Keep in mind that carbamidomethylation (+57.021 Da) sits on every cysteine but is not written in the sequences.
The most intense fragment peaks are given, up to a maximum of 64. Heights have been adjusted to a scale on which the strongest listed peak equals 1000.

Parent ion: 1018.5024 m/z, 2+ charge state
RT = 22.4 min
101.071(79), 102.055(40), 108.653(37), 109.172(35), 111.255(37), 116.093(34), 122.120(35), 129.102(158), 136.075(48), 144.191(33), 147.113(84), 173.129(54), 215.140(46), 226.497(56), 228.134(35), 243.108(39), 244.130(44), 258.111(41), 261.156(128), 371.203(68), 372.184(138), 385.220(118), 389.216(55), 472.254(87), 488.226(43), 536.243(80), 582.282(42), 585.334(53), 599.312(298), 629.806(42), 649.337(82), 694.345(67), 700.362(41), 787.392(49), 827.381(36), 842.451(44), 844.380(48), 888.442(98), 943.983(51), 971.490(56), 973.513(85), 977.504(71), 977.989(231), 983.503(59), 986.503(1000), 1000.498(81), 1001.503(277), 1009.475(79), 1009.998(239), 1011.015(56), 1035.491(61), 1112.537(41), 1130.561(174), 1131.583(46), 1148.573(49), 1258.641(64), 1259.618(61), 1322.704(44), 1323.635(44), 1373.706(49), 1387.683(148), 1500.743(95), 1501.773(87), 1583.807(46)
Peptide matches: {"RLDVDTSTIEQELM(+15.99)QNK": "99%"}
Elemental formula: C83H142N24O33S
Mass error: +0.5 ppm
Share of listed intensity explained: 65%
From protein: DNA replication licensing factor MCM4 (MCM4, P30665)
Neutral mass: 2034.990 Da
Residues the ladder does not order: R1-D3, V4-D5
Annotated peaks:
147.113  y1+
261.156  y2+
389.216  y3+
536.243  y4+
649.337  y5+
1035.491  y8+
1148.573  y9+
385.220  b3+
599.312  b5+
700.362  b6+
787.392  b7+
888.442  b8+
1130.561  b10+
1258.641  b11+
629.806  b11++
1387.683  b12+
694.345  b12++
1500.743  b13+
129.102  y1-H2O+
244.130  y2-NH3+
371.203  y3-H2O+
372.184  y3-NH3+
472.254  y4-CH4SO+
585.334  y5-CH4SO+
582.282  b5-NH3+
983.503  b9-H2O+
1112.537  b10-H2O+
986.503  prec-CH4SO++
1009.998  prec-NH3++
101.071  Imm-Q
102.055  Imm-E

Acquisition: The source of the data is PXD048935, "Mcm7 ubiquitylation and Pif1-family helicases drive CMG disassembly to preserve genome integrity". The biological source of the sample is Saccharomyces cerevisiae. The study asks which proteins partner with the F-box protein Dia2 of the SCF-Dia2 ubiquitin ligase in budding yeast, and which partners depend on the Dia2 TPR domain. Protein A-tagged Dia2 or Dia2∆TPR was immunoprecipitated from S-phase cell extracts. Controls were TAP tag alone and TAP-tagged Sld5 of the CMG helicase. Sample conditions: strain: W303 background; material: cell extract immunoprecipitate; time: mid S-phase; extract: IgG immunoprecipitation, gel lane cut into 40 slices. Digestion was done with trypsin. Source instrument: Orbitrap Exploris 480.